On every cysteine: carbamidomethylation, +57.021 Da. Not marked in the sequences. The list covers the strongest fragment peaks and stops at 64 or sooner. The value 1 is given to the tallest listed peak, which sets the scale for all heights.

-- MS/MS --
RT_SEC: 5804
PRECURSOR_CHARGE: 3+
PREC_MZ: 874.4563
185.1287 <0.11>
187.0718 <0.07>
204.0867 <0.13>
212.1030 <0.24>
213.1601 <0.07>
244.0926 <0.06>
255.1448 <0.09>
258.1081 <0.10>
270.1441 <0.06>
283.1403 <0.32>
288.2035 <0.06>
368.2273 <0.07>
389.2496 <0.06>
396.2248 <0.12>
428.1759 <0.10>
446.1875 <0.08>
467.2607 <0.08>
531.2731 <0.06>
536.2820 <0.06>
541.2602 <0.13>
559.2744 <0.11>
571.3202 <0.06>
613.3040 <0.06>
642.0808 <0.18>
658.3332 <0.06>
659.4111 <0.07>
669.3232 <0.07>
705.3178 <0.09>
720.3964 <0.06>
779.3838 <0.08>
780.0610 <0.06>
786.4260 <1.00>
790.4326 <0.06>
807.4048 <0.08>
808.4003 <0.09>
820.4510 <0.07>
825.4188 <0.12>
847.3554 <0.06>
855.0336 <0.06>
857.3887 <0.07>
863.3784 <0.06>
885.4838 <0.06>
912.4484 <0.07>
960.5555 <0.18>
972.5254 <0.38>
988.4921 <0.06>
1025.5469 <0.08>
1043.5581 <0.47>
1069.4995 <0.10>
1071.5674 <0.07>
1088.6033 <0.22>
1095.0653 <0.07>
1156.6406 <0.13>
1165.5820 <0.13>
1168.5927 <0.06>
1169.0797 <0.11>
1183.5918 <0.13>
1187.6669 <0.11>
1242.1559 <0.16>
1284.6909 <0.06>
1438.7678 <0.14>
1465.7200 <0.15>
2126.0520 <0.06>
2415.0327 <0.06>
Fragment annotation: 288.2035 y2, 389.2496 y3, 786.4260 y6, 885.4838 y7, 972.5254 y8, 1043.5581 y9, 1156.6406 y10, 1284.6909 y12, 1438.7678 y14, 428.1759 b5, 669.3232 b8, 825.4188 b10, 912.4484 b11, 1183.5918 b14, 1465.7200 b18, 1025.5469 y9-H2O, 1088.6033 y23-H2O++, 807.4048 b10-H2O, 1165.5820 b14-H2O, 185.1287 internal AL, 187.0718 internal AD, 212.1030 internal PN, 244.0926 internal ADG, 283.1403 internal APGG, 396.2248 internal PGGAI, 467.2607 internal PGGAIA
Sequence: GPSADGALGVSISAPGGAIASVPNWTLR [strong, 90%]
Intensity explained: 59% | Bond coverage: 13 of 27 | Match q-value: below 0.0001 | Species: Mus musculus | Observed mass: 2620.347 Da

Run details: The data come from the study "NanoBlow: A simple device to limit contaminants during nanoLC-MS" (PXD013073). Source organism: Mus musculus. Enzyme used for proteolysis: trypsin. The instrument in this experiment was Q Exactive; ions were fragmented by HCD.